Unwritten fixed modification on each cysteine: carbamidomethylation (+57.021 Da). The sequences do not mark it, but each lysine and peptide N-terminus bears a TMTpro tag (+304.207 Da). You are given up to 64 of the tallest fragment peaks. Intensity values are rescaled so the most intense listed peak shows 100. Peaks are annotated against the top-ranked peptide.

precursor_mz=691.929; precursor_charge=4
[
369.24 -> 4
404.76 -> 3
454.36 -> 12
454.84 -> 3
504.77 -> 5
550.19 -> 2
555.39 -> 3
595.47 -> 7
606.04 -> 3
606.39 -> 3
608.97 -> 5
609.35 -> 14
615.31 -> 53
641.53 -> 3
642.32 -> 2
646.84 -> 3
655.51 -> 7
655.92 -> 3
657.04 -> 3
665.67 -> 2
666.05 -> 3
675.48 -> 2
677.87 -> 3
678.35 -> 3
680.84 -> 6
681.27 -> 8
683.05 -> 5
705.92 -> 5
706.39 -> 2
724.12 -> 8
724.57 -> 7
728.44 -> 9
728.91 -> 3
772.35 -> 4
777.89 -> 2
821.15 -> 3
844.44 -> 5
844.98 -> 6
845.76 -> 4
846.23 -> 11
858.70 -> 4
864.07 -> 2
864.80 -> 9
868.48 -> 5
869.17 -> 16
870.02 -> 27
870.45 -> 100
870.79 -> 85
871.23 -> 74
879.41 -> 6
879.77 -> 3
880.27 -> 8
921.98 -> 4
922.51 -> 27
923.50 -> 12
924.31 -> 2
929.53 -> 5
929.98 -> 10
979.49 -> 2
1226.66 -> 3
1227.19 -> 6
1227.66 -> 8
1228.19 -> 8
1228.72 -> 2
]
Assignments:
- 595.47: y3
- 724.57: y4
- 922.51: y6
- 728.44: y8^2
- 929.98: y12^2
- 454.36: b3^2
- 655.51: b7^2
- 615.31: b9^3
- 870.02: y11-18^2
- 923.50: y6 13C
Rank 1: KAVTTTVTKPTEGSK
Estimated confidence: high
Matched intensity: 25%
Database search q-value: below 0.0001
From protein: Putative secreted protease (KY5_3060c, A0A291Q939)
Position in protein: 461-475
Taxon: Streptomyces formicae
Observed mass: 2763.687 Da

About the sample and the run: The sample is from Streptomyces formicae. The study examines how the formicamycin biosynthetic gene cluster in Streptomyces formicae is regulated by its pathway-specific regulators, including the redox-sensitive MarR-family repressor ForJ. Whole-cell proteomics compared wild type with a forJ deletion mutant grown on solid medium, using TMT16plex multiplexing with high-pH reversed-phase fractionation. Recorded for this sample: material: whole-cell biomass; medium: SFM agar; time: 5 days growth. The peptides come from proteins digested with trypsin. Run on Orbitrap Eclipse, fragmented with CID. Expect fragment mass errors of up to 0.5 m/z.